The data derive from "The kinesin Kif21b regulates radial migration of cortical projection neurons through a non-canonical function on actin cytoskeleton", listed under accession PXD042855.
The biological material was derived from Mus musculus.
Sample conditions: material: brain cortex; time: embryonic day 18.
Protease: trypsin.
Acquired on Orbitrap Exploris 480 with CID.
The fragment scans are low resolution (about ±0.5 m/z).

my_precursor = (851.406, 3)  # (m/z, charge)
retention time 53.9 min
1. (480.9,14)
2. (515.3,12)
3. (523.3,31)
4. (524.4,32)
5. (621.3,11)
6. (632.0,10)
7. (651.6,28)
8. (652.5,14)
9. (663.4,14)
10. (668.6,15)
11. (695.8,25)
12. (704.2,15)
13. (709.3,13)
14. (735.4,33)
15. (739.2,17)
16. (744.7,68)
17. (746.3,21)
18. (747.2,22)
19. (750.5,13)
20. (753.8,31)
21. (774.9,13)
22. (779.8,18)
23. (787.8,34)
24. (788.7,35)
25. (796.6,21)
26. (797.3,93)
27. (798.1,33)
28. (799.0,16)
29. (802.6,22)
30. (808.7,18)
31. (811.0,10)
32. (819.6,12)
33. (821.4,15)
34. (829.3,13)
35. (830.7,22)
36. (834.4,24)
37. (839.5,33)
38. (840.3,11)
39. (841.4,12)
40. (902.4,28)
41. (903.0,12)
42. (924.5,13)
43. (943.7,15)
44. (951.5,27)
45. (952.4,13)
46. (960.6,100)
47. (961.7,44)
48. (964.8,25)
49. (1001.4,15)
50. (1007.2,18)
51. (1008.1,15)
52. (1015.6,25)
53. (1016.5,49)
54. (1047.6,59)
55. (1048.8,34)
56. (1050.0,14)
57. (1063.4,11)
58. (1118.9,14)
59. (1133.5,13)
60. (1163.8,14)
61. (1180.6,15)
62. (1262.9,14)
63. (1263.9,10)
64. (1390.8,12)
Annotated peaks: nothing assigned
Ranked matches: no reliable match
Observed mass: 2551.196 Da